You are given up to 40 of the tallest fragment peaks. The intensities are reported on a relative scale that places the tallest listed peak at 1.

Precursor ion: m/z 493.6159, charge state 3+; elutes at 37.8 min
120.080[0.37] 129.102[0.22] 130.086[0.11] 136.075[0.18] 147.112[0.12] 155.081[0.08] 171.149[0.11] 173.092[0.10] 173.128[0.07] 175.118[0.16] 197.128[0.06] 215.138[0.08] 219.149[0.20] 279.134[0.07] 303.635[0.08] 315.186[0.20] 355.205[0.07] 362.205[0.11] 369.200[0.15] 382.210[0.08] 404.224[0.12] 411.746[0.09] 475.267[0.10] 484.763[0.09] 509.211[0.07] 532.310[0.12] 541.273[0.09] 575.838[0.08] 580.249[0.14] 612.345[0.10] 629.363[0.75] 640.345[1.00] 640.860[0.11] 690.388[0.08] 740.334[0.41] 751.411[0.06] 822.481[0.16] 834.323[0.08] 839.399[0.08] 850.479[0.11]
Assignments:
* 147.112 = y1
* 362.205 = y3
* 532.310 = y5
* 629.363 = y6
* 315.186 = y6++
* 690.388 = y13++
* 640.345 = b6
* 369.200 = b7++
* 850.479 = b8
* 129.102 = y1-H2O
* 130.086 = y1-NH3
* 173.092 = y3-NH3++
* 822.481 = y8-NH3
* 173.128 = a2
* 612.345 = a6
* 155.081 = int. PG
* 382.210 = int. PGIN
Ranking:
1. VTREPGPLPGINTK, 0.99
Modified residues: none
Formula: C65H111N19O20
Theoretical neutral mass: 1477.8253 Da
Precursor error: +0.4 ppm
Explained intensity: 55%
Protein: Lactoylglutathione lyase (KIW84_070442, A0A9D4VGR2)
Residues: 302-315
Organism: Pisum sativum
Stretches of unproven order: T2-G6, G10-I11, N12-T13

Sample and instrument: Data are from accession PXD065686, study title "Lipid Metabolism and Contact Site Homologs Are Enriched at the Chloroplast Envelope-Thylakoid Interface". Organism of origin: Lathyrus oleraceus. Sample details: material: chloroplast membrane fraction; extract: sucrose gradient membrane fraction, in-gel tryptic digest. The proteins were cleaved with trypsin. Instrument for these spectra: Orbitrap Eclipse.